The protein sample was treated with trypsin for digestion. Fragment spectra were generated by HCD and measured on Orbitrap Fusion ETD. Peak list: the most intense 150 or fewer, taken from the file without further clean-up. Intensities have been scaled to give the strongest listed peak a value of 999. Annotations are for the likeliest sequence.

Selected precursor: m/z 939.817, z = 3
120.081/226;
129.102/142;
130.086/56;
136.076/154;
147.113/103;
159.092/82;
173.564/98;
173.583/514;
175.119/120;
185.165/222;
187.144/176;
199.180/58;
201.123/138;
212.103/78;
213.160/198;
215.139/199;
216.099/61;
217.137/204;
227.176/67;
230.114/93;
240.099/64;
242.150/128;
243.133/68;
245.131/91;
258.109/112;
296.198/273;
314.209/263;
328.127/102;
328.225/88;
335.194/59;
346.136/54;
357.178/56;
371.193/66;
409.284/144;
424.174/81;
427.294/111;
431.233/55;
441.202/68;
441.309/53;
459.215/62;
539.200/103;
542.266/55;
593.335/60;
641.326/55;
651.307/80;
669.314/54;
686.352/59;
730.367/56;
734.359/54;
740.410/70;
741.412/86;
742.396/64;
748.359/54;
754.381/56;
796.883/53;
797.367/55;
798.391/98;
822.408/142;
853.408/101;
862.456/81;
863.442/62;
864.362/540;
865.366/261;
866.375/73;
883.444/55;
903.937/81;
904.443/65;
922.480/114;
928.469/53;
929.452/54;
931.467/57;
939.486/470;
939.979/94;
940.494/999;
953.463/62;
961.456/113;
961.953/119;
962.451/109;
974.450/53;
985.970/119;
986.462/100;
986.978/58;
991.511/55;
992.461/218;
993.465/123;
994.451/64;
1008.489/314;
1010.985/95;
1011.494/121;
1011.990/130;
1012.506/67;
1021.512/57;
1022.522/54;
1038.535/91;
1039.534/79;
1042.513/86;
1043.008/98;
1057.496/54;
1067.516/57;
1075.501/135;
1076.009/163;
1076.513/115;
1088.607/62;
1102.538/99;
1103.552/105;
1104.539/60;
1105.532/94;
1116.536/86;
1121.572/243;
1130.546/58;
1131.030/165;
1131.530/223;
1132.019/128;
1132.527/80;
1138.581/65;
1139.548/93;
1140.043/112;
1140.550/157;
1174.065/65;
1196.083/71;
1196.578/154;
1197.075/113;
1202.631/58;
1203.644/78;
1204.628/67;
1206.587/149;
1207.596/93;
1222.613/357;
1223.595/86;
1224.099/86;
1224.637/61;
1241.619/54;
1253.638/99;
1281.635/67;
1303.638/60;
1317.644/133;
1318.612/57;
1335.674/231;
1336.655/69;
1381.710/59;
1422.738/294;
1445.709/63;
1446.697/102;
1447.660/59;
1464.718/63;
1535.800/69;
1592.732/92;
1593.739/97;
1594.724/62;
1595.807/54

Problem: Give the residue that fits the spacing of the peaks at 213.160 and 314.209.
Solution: The two peaks differ by 101.049; this matches threonine (T), residue mass 101.048.

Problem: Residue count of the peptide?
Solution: 24 residues long.

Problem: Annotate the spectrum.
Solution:
ion	m/z
y1 +K	147.113
y3 +C[+45.9877]Q	424.174
y4 +D	539.200
y7 +PLD	864.362
y8 +K	992.461
y9 +I	1105.532
y10 +T	1206.587
y13 +EQE	1592.732
y13++	796.883
y14++ +I	853.408
y15++ +T	903.937
y16++ +D	961.456
y17++ +V	1010.985
y18++ +E	1075.501
y19++ +Q	1139.548
y20++ +L	1196.083
b2 +LV	213.160
b3 +T	314.209
b4 +L	427.294
y1-H2O	129.102
y1-NH3	130.086
y8-H2O	974.450
y11-H2O	1317.644
y11-NH3	1318.612
y12-H2O	1445.709
y19-H2O++	1130.546
y19-NH3++	1131.030
b3-H2O	296.198
b4-H2O	409.284
a2	185.165
internal TLL	328.225
internal QEV	357.178
internal LQE	371.193
internal PLDD	441.202
y7 M+1	865.366
y7 M+2	866.375
y15++ M+1	904.443
y16++ M+1	961.953
y16++ M+2	962.451
y8 M+1	993.465
y17++ M+1	1011.494
y17++ M+2	1011.990
y18++ M+1	1076.009
y18++ M+2	1076.513
y19-NH3++ M+1	1131.530
y19++ M+1	1140.043
y19++ M+2	1140.550
y20++ M+1	1196.578
y20++ M+2	1197.075
y10 M+1	1207.596
y13 M+1	1593.739

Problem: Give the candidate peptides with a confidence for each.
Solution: {"LVTLLQEVDTIEQETIKPLDDC[+45.9877]QK": "99%"}

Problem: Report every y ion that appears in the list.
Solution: y1, y3, y4, y7, y8, y9, y10, y13, y14, y15, y16, y17, y18, y19 and y20.